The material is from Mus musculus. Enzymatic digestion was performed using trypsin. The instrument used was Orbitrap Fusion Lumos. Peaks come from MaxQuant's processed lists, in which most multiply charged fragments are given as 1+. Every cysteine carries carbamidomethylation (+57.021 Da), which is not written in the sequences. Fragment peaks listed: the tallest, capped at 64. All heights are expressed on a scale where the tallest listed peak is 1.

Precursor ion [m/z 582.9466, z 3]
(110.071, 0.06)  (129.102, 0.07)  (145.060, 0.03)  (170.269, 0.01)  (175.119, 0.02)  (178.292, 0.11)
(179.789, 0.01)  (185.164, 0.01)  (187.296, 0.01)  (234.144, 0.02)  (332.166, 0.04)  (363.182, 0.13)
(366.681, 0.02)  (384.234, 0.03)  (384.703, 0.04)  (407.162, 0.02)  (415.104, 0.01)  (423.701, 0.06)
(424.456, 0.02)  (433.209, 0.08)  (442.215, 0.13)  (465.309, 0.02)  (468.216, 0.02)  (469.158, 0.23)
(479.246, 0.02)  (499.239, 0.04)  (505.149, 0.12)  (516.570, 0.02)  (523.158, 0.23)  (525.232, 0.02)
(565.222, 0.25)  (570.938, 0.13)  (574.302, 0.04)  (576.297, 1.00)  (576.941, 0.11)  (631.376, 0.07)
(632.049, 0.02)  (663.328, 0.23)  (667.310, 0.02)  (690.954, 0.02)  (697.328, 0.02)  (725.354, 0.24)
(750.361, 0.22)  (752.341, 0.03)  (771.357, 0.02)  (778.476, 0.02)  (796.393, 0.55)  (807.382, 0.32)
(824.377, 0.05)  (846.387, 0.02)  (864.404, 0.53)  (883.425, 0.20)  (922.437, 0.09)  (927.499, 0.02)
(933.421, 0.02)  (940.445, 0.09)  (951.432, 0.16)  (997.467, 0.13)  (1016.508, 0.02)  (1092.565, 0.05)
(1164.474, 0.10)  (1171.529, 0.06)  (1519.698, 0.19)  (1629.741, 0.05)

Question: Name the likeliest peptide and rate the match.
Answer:
  VQRPEDASGGSSPSGTSK (prob. 0.99)

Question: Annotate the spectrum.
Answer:
y(2) +SK 234.144
y(5) +SGT 479.246
y(6) +P 576.297
y(7) +S 663.328
y(7)^2+ 332.166
y(8) +S 750.361
y(9) +G 807.382
y(10) +G 864.404
y(11) +S 951.432
y(16) 1519.698
y(17)^2+ +Q 824.377
b(3) +VQR 384.234
b(6) +PED 725.354
b(6)^2+ 363.182
b(7) +A 796.393
b(8) +S 883.425
b(8)^2+ 442.215
b(9) +G 940.445
b(10) +G 997.467
b(10)^2+ 499.239
b(12) +SS 1171.529
y(1)-H2O 129.102
y(8)-H2O^2+ 366.681
y(10)-H2O 846.387
y(10)-H2O^2+ 423.701
y(11)-H2O 933.421
y(17)-H2O 1629.741
b(8)-H2O^2+ 433.209
b(9)-H2O 922.437
precursor-H2O^3+ 576.941
int(SG) 145.060

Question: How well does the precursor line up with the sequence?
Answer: By calculation the m/z is 582.9466, which means an error of 0.0 ppm.

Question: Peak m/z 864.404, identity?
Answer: The peak at m/z 864.404 comes from y(10), that is, the last 10 residues (GGSSPSGTSK), charge 1+.